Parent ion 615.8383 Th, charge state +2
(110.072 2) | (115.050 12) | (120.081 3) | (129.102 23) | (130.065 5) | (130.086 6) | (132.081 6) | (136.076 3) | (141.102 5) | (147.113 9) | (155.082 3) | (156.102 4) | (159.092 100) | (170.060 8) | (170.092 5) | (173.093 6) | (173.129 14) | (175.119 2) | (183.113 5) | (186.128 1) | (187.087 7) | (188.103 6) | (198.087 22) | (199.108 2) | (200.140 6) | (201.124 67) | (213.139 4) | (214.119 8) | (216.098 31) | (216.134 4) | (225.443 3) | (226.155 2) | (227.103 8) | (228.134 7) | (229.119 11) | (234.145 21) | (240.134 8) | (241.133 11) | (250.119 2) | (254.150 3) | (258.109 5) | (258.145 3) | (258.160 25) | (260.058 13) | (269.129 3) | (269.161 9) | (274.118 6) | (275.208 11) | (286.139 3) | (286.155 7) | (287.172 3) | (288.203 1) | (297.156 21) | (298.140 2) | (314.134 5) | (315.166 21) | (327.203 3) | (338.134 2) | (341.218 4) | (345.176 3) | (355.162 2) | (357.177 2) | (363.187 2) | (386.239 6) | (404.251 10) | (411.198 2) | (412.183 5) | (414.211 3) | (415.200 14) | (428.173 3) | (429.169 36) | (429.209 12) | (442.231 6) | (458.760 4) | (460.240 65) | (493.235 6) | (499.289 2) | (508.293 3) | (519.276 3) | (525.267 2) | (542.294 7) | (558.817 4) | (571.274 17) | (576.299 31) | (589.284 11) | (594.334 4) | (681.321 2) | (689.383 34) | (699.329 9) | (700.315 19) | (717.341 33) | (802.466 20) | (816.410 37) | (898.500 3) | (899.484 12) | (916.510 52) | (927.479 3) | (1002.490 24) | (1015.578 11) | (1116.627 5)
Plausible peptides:
1) [+43.0058]-ATVNLLGDEKK [tentative, 60%]
Fragment assignments: 147.11 [y1 +K] | 275.21 [y2 +K] | 404.25 [y3 +E] | 519.28 [y4 +D] | 576.30 [y5 +G] | 689.38 [y6 +L] | 802.47 [y7 +L] | 916.51 [y8 +N] | 458.76 [y8++] | 1015.58 [y9 +V] | 508.29 [y9++] | 1116.63 [y10 +T] | 558.82 [y10++] | 115.05 [b1 +[+43.0058]-A] | 216.10 [b2 +T] | 315.17 [b3 +V] | 429.21 [b4 +N] | 542.29 [b5 +L] | 129.10 [y1-H2O] | 130.09 [y1-NH3] | 386.24 [y3-H2O] | 898.50 [y8-H2O] | 899.48 [y8-NH3] | 499.29 [y9-H2O++] | 198.09 [b2-H2O] | 297.16 [b3-H2O] | 411.20 [b4-H2O] | 412.18 [b4-NH3] | 525.27 [b5-NH3] | 188.10 [a2] | 287.17 [a3] | 286.14 [int LGD] | 327.20 [int VNL] | 341.22 [int NLL]

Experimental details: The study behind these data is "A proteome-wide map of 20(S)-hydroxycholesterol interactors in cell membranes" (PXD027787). The sample was prepared from Mus musculus. Digestion: trypsin. MS/MS fragmentation: HCD.